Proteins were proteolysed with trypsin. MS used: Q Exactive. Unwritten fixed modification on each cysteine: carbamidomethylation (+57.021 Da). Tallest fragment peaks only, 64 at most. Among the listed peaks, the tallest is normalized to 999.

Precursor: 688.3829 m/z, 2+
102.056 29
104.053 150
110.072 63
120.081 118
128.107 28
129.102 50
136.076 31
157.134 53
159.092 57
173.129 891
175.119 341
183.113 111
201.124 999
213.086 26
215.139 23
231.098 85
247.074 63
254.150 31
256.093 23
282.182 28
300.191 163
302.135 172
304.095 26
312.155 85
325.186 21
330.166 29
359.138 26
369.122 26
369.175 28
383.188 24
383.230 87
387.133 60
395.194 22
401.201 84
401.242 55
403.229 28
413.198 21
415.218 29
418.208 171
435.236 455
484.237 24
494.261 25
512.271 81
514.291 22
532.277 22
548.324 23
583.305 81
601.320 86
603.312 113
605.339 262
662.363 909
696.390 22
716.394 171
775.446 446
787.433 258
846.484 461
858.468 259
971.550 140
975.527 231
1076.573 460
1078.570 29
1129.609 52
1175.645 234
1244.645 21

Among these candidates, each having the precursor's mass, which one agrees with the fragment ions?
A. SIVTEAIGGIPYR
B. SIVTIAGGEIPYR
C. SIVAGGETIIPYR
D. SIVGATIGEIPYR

A: SIVTEAIGGIPYR. Matches (b and y ions) = 14 for A, 9 for B, 7 for C and 7 for D.

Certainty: 99%
Identified fragments:
mz,ion
175.119,y1
435.236,y3
548.324,y4
605.339,y5
662.363,y6
775.446,y7
846.484,y8
975.527,y9
1076.573,y10
1175.645,y11
201.124,b2
300.191,b3
401.242,b4
601.320,b6
418.208,y3-NH3
183.113,b2-H2O
282.182,b3-H2O
383.230,b4-H2O
512.271,b5-H2O
583.305,b6-H2O
696.390,b7-H2O
173.129,a2
213.086,internal-TE-H2O
231.098,internal-TE
302.135,internal-TEA
312.155,internal-VTE-H2O
325.186,internal-GGIP
330.166,internal-VTE
401.201,internal-VTEA
415.218,internal-TEAI
102.056,Imm-E
136.076,Imm-Y